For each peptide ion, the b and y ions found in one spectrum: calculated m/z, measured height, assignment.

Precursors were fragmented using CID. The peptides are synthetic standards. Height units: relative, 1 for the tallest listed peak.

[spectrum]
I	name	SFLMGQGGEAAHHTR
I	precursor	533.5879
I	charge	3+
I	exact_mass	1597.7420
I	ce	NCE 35
ProductMz	int	Annotation
175.119	0.01	y1
207.116	0.22	y3^2+
235.108	0.20	b2
275.646	0.01	y4^2+
276.167	0.01	y2
311.164	0.01	y5^2+
346.683	0.01	y6^2+
348.192	0.20	b3
411.204	0.01	y7^2+
413.226	0.02	y3
439.715	0.01	y8^2+
468.226	0.10	y9^2+
479.232	0.08	b4
550.284	0.01	y4
560.766	0.88	y11^2+
621.322	0.01	y5
626.286	0.68	y12^2+
664.312	0.02	b6
682.828	1.00	y13^2+
712.822	0.01	b14^2+
721.334	0.01	b7
756.362	0.01	y14^2+
778.355	0.01	b8
821.401	0.01	y7
878.423	0.01	y8
907.398	0.01	b9
935.444	0.01	y9
978.435	0.01	b10
1049.472	0.01	b11
1120.524	0.01	y11
1186.531	0.01	b12

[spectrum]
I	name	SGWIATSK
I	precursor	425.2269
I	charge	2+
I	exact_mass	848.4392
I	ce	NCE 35
ProductMz	int	Annotation
145.061	0.07	b2
147.113	0.01	y1
234.145	0.05	y2
260.160	0.01	y5^2+
331.140	0.64	b3
335.193	0.15	y3
353.200	0.64	y6^2+
381.711	0.02	y7^2+
406.230	0.50	y4
444.224	0.19	b4
515.261	0.11	b5
519.314	1.00	y5
616.309	0.04	b6
703.341	0.01	b7
705.393	0.35	y6
762.414	0.04	y7

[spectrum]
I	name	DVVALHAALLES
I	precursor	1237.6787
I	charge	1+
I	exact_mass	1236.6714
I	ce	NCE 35
ProductMz	int	Annotation
348.177	0.01	y3
385.208	0.01	b4
461.261	0.01	y4
498.292	0.02	b5
532.298	0.01	y5
603.335	0.01	y6
635.351	0.17	b6
706.388	0.31	b7
740.394	0.08	y7
777.425	0.48	b8
853.478	0.02	y8
890.509	0.87	b9
924.515	0.02	y9
1003.594	0.76	b10
1023.583	0.01	y10
1122.652	0.03	y11
1132.636	1.00	b11

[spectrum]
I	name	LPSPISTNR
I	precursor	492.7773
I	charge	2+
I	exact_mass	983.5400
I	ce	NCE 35
ProductMz	int	Annotation
175.119	0.12	y1
211.144	0.19	b2
239.124	0.01	y4^2+
289.162	0.08	y2
295.666	0.01	y5^2+
298.176	0.26	b3
344.193	0.42	y6^2+
387.709	0.52	y7^2+
390.210	0.10	y3
395.229	0.02	b4
436.235	1.00	y8^2+
477.242	0.47	y4
508.313	0.05	b5
590.326	0.14	y5
595.345	0.02	b6
687.378	0.81	y6
696.393	0.02	b7
774.410	0.61	y7
810.436	0.03	b8
871.463	0.06	y8

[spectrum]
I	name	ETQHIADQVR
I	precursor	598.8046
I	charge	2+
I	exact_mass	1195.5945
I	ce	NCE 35
ProductMz	int	Annotation
175.119	0.14	y1
231.098	0.01	b2
274.187	0.02	y2
351.201	0.04	y6^2+
359.156	0.04	b3
402.246	0.65	y3
419.730	0.28	y7^2+
462.215	0.05	b8^2+
483.759	0.26	y8^2+
496.215	0.63	b4
511.749	0.05	b9^2+
517.273	0.35	y4
534.283	0.35	y9^2+
588.310	1.00	y5
609.299	0.25	b5
680.336	0.09	b6
701.394	0.44	y6
795.363	0.34	b7
838.453	0.33	y7
923.422	0.01	b8
966.512	0.04	y8
1022.490	0.15	b9
1067.559	0.03	y9

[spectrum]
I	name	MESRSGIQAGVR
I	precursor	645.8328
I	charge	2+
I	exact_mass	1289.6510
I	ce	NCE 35
ProductMz	int	Annotation
261.090	0.01	b2
274.187	0.01	y2
322.198	0.01	y6^2+
331.209	0.02	y3
348.122	0.01	b3
381.184	0.01	b7^2+
394.225	0.01	y8^2+
402.246	0.03	y4
445.213	0.01	b8^2+
472.275	0.02	y9^2+
504.223	0.03	b4
509.243	0.01	b10^2+
515.791	1.00	y10^2+
530.305	0.04	y5
558.777	0.01	b11^2+
580.313	0.01	y11^2+
591.255	0.01	b5
648.277	0.01	b6
700.410	0.05	y7
761.361	0.02	b7
787.442	0.12	y8
889.420	0.04	b8
943.543	0.01	y9
960.457	0.03	b9
1017.478	0.03	b10
1030.575	0.01	y10
1116.547	0.05	b11
1159.618	0.01	y11

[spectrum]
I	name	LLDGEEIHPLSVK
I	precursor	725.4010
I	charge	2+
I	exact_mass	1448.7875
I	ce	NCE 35
ProductMz	int	Annotation
227.175	0.02	b2
246.181	0.02	y2
333.213	0.08	y3
342.202	0.05	b3
397.250	0.03	y7^2+
399.224	0.02	b4
446.297	0.05	y4
454.230	0.01	b8^2+
461.771	0.02	y8^2+
502.756	0.01	b9^2+
526.293	0.03	y9^2+
528.266	0.04	b5
543.350	1.00	y5
554.803	0.26	y10^2+
559.298	0.01	b10^2+
612.317	0.57	y11^2+
652.348	0.02	b12^2+
657.309	0.15	b6
668.859	0.20	y12^2+
680.409	0.58	y6
770.393	0.14	b7
793.493	0.29	y7
907.452	0.77	b8
922.536	0.28	y8
1004.505	0.03	b9
1051.578	0.10	y9
1108.600	0.14	y10
1117.589	0.17	b10
1204.621	0.05	b11
1223.627	0.40	y11
1303.689	0.11	b12
1336.711	0.01	y12

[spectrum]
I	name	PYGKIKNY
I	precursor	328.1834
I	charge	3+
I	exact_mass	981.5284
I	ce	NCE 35
ProductMz	int	Annotation
182.081	0.28	y1
212.613	0.01	y3^2+
223.624	0.08	b4^2+
261.123	0.16	b2
269.155	0.23	y4^2+
280.166	0.07	b5^2+
296.124	0.06	y2
318.145	0.05	b3
333.203	0.02	y5^2+
344.213	0.24	b6^2+
361.713	0.37	y6^2+
401.235	0.42	b7^2+
424.219	0.18	y3
443.245	1.00	y7^2+
446.240	0.13	b4
537.303	0.08	y4
559.324	0.06	b5
665.398	0.01	y5
687.419	0.02	b6
722.420	0.01	y6

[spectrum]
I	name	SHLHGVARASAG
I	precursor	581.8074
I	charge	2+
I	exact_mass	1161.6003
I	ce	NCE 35
ProductMz	int	Annotation
225.098	0.39	b2
234.108	0.02	y3
305.146	0.01	y4
316.169	0.01	b6^2+
316.180	0.01	y7^2+
338.182	0.53	b3
344.690	0.01	y8^2+
351.688	0.01	b7^2+
413.220	0.07	y9^2+
429.738	0.06	b8^2+
461.247	0.07	y5
465.257	0.08	b9^2+
469.762	0.11	y10^2+
475.241	0.29	b4
508.773	0.24	b10^2+
532.263	0.27	b5
532.284	0.27	y6
538.291	0.11	y11^2+
544.291	0.33	b11^2+
631.331	0.18	b6
631.352	0.18	y7
688.374	0.66	y8
702.368	0.05	b7
825.433	1.00	y9
858.469	0.02	b8
929.506	0.01	b9
938.517	0.43	y10
1016.538	0.01	b10

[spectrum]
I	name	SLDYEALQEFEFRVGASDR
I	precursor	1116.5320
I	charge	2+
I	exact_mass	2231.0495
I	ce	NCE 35
ProductMz	int	Annotation
316.150	0.01	b3
377.178	0.02	y3
448.215	0.03	y4
479.214	0.04	b4
505.237	0.10	y5
592.296	0.13	y10^2+
604.305	0.19	y6
608.256	0.02	b5
656.818	0.04	y11^2+
679.293	0.05	b6
720.847	0.04	y12^2+
760.406	0.03	y7
777.389	0.11	y13^2+
792.377	0.04	b7
812.908	1.00	y14^2+
864.417	0.02	b14^2+
877.429	0.08	y15^2+
907.474	0.23	y8
920.436	0.07	b8
928.447	0.01	b16^2+
971.963	0.02	b17^2+
1016.474	0.34	y17^2+
1029.476	0.02	b18^2+
1036.517	0.04	y9
1049.479	0.10	b9
1183.585	0.13	y10
1196.547	0.03	b10
1312.628	0.03	y11
1325.590	0.07	b11
1440.687	0.02	y12
1472.658	0.01	b12
1553.771	0.02	y13
1624.808	0.01	y14
1628.759	0.14	b13
1727.828	0.07	b14
1753.850	0.01	y15
1784.849	0.02	b15
1855.886	0.03	b16
1916.914	0.01	y16
1942.918	0.01	b17

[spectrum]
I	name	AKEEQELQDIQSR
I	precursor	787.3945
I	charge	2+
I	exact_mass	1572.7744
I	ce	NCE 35
ProductMz	int	Annotation
262.151	0.12	y2
329.182	0.11	b3
358.167	0.01	b6^2+
390.210	0.42	y3
430.235	0.04	y7^2+
458.225	0.11	b4
503.294	1.00	y4
586.283	0.08	b5
618.321	0.80	y5
623.307	0.06	y10^2+
656.823	0.03	b11^2+
687.828	0.03	y11^2+
700.339	0.06	b12^2+
715.326	0.25	b6
746.379	0.69	y6
751.876	0.26	y12^2+
828.410	0.25	b7
859.463	0.93	y7
956.468	0.33	b8
988.506	0.68	y8
1071.495	0.77	b9
1116.564	0.54	y9
1184.579	0.27	b10
1245.607	0.49	y10
1312.638	0.17	b11
1374.650	0.58	y11
1399.670	0.06	b12

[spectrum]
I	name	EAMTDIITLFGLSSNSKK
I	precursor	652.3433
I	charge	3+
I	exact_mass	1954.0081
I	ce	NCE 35
ProductMz	int	Annotation
181.624	0.01	y3^2+
201.087	0.01	b2
275.208	0.01	y2
282.161	0.01	y5^2+
332.127	0.01	b3
362.240	0.01	y3
382.219	0.01	y7^2+
410.730	0.01	y8^2+
433.175	0.01	b4
476.283	0.01	y4
484.264	0.02	y9^2+
540.806	0.07	y10^2+
548.202	0.01	b5
563.315	0.02	y5
591.330	0.05	y11^2+
650.347	0.01	y6
661.286	0.01	b6
704.414	0.23	y13^2+
761.927	0.88	y14^2+
774.370	0.01	b7
812.451	1.00	y15^2+
820.452	0.04	y8
875.418	0.01	b8
877.971	0.24	y16^2+
904.959	0.01	b17^2+
913.490	0.01	y17^2+
967.521	0.02	y9
988.502	0.01	b9
1080.605	0.01	y10
1135.570	0.01	b10
1181.652	0.01	y11
1192.592	0.01	b11
1392.708	0.01	b13
1522.848	0.01	y14
1680.815	0.01	b16

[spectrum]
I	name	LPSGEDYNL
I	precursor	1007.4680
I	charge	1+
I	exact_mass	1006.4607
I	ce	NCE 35
ProductMz	int	Annotation
298.176	0.01	b3
355.198	0.01	b4
409.208	0.02	y3
484.240	0.21	b5
524.235	0.04	y4
599.267	0.70	b6
653.278	0.01	y5
710.299	0.08	y6
762.330	0.61	b7
797.331	0.14	y7
876.373	1.00	b8
894.384	0.90	y8